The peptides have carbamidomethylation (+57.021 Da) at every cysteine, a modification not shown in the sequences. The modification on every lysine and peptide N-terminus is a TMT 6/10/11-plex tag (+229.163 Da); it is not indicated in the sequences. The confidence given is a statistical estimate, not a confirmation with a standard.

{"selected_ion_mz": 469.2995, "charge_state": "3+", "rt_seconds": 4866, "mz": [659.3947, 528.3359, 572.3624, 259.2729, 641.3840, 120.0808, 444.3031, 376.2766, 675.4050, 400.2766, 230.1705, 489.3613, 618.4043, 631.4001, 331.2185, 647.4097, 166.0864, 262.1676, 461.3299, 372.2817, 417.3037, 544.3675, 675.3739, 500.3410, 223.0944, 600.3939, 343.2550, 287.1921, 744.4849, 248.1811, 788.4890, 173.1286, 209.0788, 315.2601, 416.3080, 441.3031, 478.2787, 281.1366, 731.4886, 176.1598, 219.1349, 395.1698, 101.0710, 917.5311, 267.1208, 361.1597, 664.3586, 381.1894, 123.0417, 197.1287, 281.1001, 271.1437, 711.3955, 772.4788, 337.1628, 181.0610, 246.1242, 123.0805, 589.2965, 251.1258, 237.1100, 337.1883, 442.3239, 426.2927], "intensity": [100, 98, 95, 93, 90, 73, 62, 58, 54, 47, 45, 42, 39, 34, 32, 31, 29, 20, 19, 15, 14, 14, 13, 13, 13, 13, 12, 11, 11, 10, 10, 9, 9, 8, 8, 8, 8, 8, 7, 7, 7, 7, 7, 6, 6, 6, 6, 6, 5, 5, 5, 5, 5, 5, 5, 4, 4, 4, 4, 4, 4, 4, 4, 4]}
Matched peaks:
376.2766: y1 +K
489.3613: y2 +L
618.4043: y3 +E
731.4886: y4 +L
287.1921: b1 +G
400.2766: b2 +I
528.3359: b3 +Q
675.4050: b4 +F
788.4890: b5 +L
917.5311: b6 +E
600.3939: y3-H2O
372.2817: a2
500.3410: a3
647.4097: a4
101.0710: immonium Q
120.0808: immonium F
230.1705: whole tag
Putative peptide: GIQFLELK (firm)
PTMs: only the fixed ones; Formula: C61[13C]8H114N12[15N]2O16; Backbone bonds with an ion: 7 of 7; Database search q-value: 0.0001; Protein match: Imidazole glycerol phosphate synthase subunit HisF (hisF, O34727); Protein positions: 20-27; Observed mass: 1404.877 Da; Residues the ladder does not order: none

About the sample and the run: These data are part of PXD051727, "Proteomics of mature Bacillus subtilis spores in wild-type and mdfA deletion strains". Derived from Bacillus subtilis PY79. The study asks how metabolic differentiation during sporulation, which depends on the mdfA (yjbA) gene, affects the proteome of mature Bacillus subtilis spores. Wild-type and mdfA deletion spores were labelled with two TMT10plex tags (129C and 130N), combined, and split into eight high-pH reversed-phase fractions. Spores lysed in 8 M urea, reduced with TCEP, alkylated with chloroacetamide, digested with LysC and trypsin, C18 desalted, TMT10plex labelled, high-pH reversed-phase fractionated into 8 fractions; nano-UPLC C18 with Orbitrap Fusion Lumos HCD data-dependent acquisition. Experimental condition: strain: PY79; material: mature spores; extract: high pH reversed-phase peptide fraction; fraction: 6. Enzyme used for proteolysis: trypsin.